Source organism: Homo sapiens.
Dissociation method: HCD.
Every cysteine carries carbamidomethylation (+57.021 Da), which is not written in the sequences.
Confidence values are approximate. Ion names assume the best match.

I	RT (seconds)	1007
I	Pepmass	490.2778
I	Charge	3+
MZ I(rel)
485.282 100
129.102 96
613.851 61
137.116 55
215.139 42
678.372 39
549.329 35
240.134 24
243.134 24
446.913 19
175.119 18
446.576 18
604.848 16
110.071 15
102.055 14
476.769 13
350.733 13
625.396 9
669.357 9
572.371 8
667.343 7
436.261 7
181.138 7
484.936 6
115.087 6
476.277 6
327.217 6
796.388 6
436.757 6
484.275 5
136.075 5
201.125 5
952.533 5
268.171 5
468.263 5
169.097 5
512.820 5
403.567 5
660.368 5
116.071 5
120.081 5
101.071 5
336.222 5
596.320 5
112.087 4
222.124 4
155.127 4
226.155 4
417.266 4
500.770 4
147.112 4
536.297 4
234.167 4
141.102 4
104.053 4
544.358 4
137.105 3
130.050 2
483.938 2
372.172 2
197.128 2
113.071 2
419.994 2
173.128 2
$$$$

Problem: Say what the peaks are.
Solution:
- 175.119: y(1) +R
- 544.358: y(5)
- 350.733: y(6) 2+ +R
- 436.757: y(8) 2+ +GD
- 485.282: y(9) 2+ +P
- 549.329: y(10) 2+ +K
- 613.851: y(11) 2+ +E
- 678.372: y(12) 2+ +E
- 243.134: b(2) +LE
- 372.172: b(3) +E
- 952.533: y(9)-NH3
- 476.277: y(9)-H2O 2+
- 476.769: y(9)-NH3 2+
- 604.848: y(11)-H2O 2+
- 215.139: a(2)
- 484.275: precursor-H2O 3+
- 226.155: internal-KP
- 102.055: E immonium
- 112.087: R-NH3 immonium

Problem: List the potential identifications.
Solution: {"LEEKPGDRGKLAR": 0.99}

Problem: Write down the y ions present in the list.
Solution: y1, y5, y6, y8, y9, y10, y11 and y12.

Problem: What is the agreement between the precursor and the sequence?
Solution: The calculated m/z is 490.2792, so the error is -2.9 ppm.

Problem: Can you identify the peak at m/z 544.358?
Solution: The signal at m/z 544.358 is annotated y(5): the last 5 residues (GKLAR), charge 1+.

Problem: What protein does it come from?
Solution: Large ribosomal subunit protein uL2 (RPL8, P62917), residues 116 to 128.